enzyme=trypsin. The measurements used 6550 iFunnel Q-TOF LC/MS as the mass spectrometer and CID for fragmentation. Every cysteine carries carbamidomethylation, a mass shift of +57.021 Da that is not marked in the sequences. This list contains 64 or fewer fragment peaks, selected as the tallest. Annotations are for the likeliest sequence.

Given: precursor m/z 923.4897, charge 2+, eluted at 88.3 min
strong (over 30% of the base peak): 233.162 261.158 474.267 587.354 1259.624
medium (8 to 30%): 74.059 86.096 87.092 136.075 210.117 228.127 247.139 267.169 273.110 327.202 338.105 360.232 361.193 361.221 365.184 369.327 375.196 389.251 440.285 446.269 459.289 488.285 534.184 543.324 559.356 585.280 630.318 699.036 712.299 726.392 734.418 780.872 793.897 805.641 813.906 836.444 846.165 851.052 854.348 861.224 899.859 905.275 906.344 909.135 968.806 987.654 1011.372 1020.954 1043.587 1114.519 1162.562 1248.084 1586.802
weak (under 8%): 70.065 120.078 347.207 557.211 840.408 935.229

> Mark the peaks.
70.065 -> imm P, 74.059 -> imm T, 86.096 -> imm L/I, 120.078 -> imm F, 136.075 -> imm Y, 233.162 -> a2, 261.158 -> b2, 327.202 -> int VGGL, 360.232 -> b3, 459.289 -> y4, 474.267 -> b5, 559.356 -> a6, 587.354 -> b6, 630.318 -> y10++, 836.444 -> y7, 1162.562 -> y9, 1259.624 -> y10, 1586.802 -> b14

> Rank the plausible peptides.
IFVGGLPYYFTEAQIK
Posterior probability: 99%

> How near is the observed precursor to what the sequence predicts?
From the calculated m/z, 923.4929, an error of -3.5 ppm follows.

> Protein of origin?
Splicing factor U2af large subunit B (L484_014621, W9QYU1, Morus notabilis), residues 385 to 400.

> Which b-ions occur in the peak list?
b2, b3, b5, b6 and b14.